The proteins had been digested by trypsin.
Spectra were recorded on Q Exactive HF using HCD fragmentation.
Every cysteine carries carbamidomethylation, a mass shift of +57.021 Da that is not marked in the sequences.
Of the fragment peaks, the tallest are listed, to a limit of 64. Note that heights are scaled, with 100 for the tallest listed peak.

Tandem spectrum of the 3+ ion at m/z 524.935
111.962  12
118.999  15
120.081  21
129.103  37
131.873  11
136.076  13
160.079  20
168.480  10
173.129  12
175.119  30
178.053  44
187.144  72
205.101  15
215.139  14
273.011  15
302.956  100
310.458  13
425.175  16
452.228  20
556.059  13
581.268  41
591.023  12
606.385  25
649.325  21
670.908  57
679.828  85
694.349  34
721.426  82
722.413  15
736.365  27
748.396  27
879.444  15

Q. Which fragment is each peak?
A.
136.076,imm Y
175.119,y1
187.144,a2
215.139,b2
452.228,y3
581.268,y4
649.325,b5
679.828,y10++
694.349,y5
736.365,y11++
748.396,b6
879.444,b7

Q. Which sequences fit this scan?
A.
* TLYRDVMLENYR - secure

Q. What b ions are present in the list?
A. b2, b5, b6 and b7.